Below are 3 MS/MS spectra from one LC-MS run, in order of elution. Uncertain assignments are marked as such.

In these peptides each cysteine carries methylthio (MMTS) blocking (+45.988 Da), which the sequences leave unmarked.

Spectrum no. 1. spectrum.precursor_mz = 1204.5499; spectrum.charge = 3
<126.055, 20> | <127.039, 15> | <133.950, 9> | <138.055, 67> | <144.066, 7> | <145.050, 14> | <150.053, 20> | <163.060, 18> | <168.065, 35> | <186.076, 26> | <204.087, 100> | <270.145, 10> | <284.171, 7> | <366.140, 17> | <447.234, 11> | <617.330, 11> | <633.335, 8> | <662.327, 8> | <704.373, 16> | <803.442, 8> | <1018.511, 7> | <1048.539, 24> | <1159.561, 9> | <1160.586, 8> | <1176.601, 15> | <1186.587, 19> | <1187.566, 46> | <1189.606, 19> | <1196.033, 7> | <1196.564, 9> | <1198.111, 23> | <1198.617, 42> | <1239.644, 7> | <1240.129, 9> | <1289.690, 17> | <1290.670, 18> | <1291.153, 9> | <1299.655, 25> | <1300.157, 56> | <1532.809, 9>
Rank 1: VSTLYANN[Glycan:HexNAc2Hex5]GSVLQGSTVASVYHK
Match probability: 90%
Molecular formula: C151H243N31O70 | Intensity explained: 66% | Bonds covered: 9 of 22 | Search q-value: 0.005 | Species: Mus musculus | Residues whose order the peaks leave open: V1-N8, G9-V11, G14-T16, S19-V20, H22-K23
Peaks accounted for:
ox HexNAc fragment	138.055
ox HexNAc fragment	144.066
ox HexNAc-2H2O	168.065
ox HexNAc-H2O	186.076
ox HexNAc	204.087
b3-H2O	270.145
y2	284.171
ox HexHexNAc	366.140
y3	447.234
b6-H2O	617.330
y5	633.335
y6	704.373
y7	803.442
y10	1048.539
y11	1176.601
Y0(2+)	1198.111
Y0(2+) isotope	1198.617
y12	1289.690
Y1(2+)	1299.655
Y1(2+) isotope	1300.157
y15	1532.809

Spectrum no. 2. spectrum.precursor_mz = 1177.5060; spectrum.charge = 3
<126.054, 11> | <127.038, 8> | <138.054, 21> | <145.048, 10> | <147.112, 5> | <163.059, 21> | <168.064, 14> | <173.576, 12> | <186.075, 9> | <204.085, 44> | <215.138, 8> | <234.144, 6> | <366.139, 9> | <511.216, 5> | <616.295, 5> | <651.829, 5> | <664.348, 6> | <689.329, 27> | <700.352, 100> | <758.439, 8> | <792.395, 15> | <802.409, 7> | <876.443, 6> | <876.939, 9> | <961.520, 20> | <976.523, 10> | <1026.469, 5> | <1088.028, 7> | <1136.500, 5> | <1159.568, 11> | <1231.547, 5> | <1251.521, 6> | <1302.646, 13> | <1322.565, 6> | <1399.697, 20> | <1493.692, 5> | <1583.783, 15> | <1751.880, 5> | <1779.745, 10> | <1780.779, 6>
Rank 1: not identified

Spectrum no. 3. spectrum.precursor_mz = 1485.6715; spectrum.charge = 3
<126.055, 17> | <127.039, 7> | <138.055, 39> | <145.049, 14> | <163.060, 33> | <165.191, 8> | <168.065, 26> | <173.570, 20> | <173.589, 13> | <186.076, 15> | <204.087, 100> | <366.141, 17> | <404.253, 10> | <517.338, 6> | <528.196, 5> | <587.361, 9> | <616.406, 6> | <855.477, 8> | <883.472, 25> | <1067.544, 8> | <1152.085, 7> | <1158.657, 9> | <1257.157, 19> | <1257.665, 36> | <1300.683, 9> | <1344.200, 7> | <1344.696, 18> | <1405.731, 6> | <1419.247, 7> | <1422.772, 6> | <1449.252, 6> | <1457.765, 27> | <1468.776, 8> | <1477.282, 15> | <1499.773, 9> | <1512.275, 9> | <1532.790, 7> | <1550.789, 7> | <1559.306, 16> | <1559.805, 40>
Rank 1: N[Glycan:HexNAc2Hex7]LSSPLGLMAVNEEVSDNGRPFPPFVK
Match probability: 90%
Molecular formula: C188H300N36O85S | Intensity explained: 61% | Bonds covered: 6 of 26 | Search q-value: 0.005 | Species: Mus musculus | Residues whose order the peaks leave open: N1-L2, P5-L6, G7-D17, N18-F22, P23-K27
Peaks accounted for:
ox HexNAc fragment	138.055
ox HexNAc-2H2O	168.065
ox HexNAc-H2O	186.076
ox HexNAc	204.087
ox HexHexNAc	366.141
ox Hex2HexNAc	528.196
y5	587.361
y21(2+)	1152.085
y10	1158.657
y23(2+)	1257.157
y23(2+) isotope	1257.665
y24(2+)	1300.683
y25(2+)	1344.200
y25(2+) isotope	1344.696
Y0(2+)	1457.765
Y1(2+)	1559.306
Y1(2+) isotope	1559.805

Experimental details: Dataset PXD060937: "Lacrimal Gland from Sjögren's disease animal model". Sample organism: Mus musculus. Recorded for this sample: material: lacrimal gland; strain: BALB/c; health: healthy control; time: 38 weeks of age; extract: urea lysate, S-Trap tryptic digest. The protease here was trypsin. MS instrument: Orbitrap Fusion ETD | fragmentation: HCD.